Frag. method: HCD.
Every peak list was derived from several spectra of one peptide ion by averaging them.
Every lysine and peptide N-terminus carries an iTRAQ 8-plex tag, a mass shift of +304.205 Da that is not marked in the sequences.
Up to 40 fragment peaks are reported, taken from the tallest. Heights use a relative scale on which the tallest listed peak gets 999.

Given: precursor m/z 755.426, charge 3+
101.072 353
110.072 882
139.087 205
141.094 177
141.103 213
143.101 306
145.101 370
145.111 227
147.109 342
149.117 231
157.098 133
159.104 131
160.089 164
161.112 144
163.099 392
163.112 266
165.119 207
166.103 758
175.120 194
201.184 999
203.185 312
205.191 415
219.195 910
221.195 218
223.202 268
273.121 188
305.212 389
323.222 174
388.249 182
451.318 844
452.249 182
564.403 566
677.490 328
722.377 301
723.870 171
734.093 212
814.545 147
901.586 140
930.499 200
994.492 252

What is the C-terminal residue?
The residue is lysine (K).

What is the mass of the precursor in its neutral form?
By the relation M = (m/z − 1.00728) × 3, M is 2263.256 Da.

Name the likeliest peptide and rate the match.
M(+15.99)QAASGQLQQSHLLK (0.99)

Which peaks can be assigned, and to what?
{"451.318": "y1", "564.403": "y2", "677.490": "y3", "814.545": "y4", "901.586": "y5", "452.249": "b1", "722.377": "b4", "994.492": "b7", "930.499": "b7-64", "734.093": "prec-64^3", "273.121": "internal SGQ", "101.072": "imm. Q", "110.072": "imm. H", "305.212": "whole tag"}

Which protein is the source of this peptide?
Large ribosomal subunit protein uL29 (rpmC, P0A7M6), residues 30 to 44.

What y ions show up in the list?
y1, y2, y3, y4 and y5.